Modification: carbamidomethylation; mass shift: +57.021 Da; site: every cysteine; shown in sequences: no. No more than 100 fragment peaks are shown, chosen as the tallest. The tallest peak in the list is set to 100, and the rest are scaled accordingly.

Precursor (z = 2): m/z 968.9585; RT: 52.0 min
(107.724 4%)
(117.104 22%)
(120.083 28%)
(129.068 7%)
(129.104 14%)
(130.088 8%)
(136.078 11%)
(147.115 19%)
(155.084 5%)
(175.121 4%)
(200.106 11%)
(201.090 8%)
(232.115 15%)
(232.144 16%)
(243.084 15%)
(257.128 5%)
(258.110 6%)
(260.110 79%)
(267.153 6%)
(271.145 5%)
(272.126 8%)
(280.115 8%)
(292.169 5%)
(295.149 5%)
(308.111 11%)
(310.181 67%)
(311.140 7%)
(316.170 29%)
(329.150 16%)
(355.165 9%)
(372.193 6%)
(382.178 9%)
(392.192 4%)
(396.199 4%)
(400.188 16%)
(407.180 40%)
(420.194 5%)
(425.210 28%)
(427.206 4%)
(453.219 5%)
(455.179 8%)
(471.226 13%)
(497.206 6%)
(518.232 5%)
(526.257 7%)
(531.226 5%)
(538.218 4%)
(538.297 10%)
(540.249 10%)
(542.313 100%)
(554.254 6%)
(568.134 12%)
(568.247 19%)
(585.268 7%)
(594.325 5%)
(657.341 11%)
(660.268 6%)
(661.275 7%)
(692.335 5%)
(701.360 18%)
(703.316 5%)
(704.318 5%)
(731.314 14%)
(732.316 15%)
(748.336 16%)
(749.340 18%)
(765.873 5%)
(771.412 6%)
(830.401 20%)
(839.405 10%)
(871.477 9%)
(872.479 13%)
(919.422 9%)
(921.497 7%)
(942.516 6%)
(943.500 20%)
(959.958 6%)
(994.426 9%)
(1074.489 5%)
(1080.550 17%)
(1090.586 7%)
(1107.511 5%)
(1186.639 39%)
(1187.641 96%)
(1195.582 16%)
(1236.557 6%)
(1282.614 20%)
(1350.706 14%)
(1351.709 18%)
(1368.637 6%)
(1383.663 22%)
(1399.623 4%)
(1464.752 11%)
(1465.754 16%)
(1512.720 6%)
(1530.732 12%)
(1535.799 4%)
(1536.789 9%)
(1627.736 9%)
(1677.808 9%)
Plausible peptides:
  VCFFTSN[+0.9840]HIEYIDYK (0.99)
Mass error: +16.1 ppm | Bond coverage: 14 of 14 | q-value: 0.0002 | Source protein: Small ribosomal subunit protein bS18 (rpsR, A0A1D2JZ32) | Taxon: Brochothrix thermosphacta
Peak labels:
- 147.115: y1
- 310.181: y2
- 425.210: y3
- 538.297: y4
- 701.360: y5
- 830.401: y6
- 943.500: y7
- 1080.550: y8
- 1195.582: y9
- 1282.614: y10
- 1383.663: y11
- 692.335: y11²⁺
- 1530.732: y12
- 765.873: y12²⁺
- 1677.808: y13
- 839.405: y13²⁺
- 919.422: y14²⁺
- 260.110: b2
- 407.180: b3
- 554.254: b4
- 994.426: b8
- 1107.511: b9
- 1236.557: b10
- 1399.623: b11
- 1627.736: b13
- 129.104: y1-H2O
- 130.088: y1-NH3
- 292.169: y2-H2O
- 1512.720: y12-H2O
- 748.336: b12-NH3²⁺
- 232.115: a2
- 526.257: a4
- 959.958: parent-H2O²⁺
- 396.199: int. FFT
- 453.219: int. SN[+0.9840]HI
- 455.179: int. CFF
- 120.083: F immonium
- 136.078: Y immonium

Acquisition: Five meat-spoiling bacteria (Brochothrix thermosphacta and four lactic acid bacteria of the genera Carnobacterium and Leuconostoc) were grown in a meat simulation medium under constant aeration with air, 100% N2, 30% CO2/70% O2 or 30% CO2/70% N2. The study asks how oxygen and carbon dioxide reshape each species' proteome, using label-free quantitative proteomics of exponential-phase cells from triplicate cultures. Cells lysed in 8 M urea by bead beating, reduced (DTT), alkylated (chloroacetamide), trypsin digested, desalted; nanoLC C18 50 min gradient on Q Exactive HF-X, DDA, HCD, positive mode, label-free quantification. Sample conditions: material: bacterial cells; medium: meat simulation medium; time: exponential growth phase. Proteins were cut into peptides with trypsin. The measurements used Q Exactive HF-X as the mass spectrometer and HCD for fragmentation.